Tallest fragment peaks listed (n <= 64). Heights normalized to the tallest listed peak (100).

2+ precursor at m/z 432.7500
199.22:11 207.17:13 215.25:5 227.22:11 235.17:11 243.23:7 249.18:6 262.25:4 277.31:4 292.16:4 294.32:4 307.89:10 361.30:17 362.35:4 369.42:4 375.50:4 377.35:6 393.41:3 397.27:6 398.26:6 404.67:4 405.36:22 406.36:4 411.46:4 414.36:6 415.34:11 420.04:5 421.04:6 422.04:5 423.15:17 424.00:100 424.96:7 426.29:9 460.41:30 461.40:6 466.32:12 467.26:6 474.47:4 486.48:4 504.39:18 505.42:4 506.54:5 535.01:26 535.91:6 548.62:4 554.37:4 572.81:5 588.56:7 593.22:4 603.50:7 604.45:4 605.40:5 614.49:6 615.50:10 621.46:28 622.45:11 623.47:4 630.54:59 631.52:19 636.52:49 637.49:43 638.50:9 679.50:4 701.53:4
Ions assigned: y2 = 262.25 | y3 = 361.30 | y4 = 460.41 | y6 = 630.54 | b2 = 235.17 | b3 = 292.16 | b4 = 405.36 | b5 = 504.39 | b6 = 603.50 | a2 = 207.17 | p-H2O^2 = 424.00 | y3 13C = 362.35 | b4 13C = 406.36 | y4 13C = 461.40 | b5 13C = 505.42 | y6 13C = 631.52
Proposed peptide: SFGLVVSR 95%
Modified residues: none
Calculated mass: 863.4865 Da
Mass error: -1.2 ppm
Explained intensity: 43%
Cleavages seen: 5 of 7
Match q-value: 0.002
Precursor neutral mass: 863.485 Da
Residues whose order the peaks leave open: S1-F2, S7-R8

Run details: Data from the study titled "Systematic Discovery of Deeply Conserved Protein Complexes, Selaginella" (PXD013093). The specimen is from Selaginella moellendorffii. Experimental condition: run type: fraction series; material: green tissue; extract: native protein extract, size exclusion chromatography; fraction: SEC fraction 20. The proteins were cleaved with trypsin. Spectra from Orbitrap Fusion Lumos. Fragments were measured at unit resolution, so match them within 0.5 m/z.